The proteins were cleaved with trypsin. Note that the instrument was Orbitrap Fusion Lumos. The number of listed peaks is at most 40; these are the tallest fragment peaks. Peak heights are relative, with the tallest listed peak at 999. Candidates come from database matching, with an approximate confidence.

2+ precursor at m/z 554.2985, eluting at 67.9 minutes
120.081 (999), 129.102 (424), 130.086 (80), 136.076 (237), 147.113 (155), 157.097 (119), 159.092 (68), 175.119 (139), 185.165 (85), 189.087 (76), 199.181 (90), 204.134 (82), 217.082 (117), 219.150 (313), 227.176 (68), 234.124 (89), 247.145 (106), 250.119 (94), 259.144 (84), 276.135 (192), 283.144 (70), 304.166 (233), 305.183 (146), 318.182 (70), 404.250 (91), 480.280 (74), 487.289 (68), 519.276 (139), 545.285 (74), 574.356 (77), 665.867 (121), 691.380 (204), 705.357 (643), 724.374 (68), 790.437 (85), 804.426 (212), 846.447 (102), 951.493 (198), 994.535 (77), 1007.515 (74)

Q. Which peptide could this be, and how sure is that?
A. GVFVWDVTGK
Posterior probability: 99%

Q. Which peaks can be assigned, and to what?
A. {"immonium F": 120.081, "a2": 129.102, "y1-NH3": 130.086, "y1": 147.113, "b2": 157.097, "immonium W": 159.092, "y2": 204.134, "VF-CO internal": 219.150, "VF internal": 247.145, "b3": 304.166, "y3": 305.183, "y4": 404.250, "y5": 519.276, "p-H2O^2": 545.285, "y6": 705.357, "y7": 804.426, "y8": 951.493}

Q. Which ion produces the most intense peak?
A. m/z 120.081 is assigned as immonium F, that is, the immonium ion of phenylalanine.

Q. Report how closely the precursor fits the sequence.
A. Using the theoretical m/z of 554.2953, one obtains an error of +5.8 ppm.

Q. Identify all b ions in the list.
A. b2 and b3.